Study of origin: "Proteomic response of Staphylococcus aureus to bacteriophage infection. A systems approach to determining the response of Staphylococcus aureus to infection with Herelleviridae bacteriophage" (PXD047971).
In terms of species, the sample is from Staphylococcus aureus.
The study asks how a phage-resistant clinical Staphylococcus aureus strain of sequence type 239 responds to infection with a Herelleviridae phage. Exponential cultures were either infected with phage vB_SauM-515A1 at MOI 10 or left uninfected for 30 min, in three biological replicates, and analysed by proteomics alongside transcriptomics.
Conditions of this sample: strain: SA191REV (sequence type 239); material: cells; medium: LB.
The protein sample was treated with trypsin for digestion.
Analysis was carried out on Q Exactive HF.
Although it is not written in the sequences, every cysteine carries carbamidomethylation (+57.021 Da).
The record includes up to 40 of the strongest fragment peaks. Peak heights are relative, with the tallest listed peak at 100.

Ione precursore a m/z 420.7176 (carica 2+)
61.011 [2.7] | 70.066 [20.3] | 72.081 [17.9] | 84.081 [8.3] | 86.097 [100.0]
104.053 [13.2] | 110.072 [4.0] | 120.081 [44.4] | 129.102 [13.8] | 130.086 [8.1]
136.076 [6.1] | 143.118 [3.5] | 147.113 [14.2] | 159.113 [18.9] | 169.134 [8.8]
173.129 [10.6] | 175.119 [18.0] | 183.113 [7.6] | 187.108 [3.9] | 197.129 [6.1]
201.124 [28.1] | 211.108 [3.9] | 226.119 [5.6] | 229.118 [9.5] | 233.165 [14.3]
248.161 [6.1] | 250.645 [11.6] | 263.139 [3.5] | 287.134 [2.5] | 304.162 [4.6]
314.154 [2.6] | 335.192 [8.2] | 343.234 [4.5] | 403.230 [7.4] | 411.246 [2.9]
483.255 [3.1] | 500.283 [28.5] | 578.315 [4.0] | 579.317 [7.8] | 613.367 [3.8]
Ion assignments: -
Suggested sequence: no reliable match
Observed mass: 839.421 Da